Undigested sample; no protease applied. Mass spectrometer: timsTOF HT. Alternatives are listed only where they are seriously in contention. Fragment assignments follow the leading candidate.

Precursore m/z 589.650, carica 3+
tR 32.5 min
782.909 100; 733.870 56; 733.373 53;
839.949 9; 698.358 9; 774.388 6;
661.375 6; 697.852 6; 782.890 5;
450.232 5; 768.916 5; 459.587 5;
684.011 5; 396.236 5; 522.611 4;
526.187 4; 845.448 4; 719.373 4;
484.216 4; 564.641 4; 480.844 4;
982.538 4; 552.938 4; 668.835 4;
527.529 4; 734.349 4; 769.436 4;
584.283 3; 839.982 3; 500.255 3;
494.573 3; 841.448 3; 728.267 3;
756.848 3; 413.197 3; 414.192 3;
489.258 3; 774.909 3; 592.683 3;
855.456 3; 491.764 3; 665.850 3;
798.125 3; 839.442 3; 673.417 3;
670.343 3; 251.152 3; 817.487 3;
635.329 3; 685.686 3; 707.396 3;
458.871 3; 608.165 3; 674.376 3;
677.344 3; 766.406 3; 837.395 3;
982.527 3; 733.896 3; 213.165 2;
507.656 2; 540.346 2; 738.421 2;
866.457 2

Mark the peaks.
{"251.15": "b2", "489.26": "b4-H2O", "491.76": "b8^2", "635.33": "b5", "697.85": "b11^2", "698.36": "b11^2 M+1", "733.37": "b12^2", "733.87": "b12^2 M+1", "774.39": "b13-NH3^2", "782.91": "b13^2", "839.44": "b14^2", "982.53": "b8"}

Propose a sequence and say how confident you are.
- LHQQQPLHPEWAVLA, probability 99%

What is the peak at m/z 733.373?
The m/z 733.373 peak is b12^2, meaning the first 12 residues (LHQQQPLHPEWA), charge 2+.

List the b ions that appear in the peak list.
b2, b5, b8, b11, b12, b13 and b14.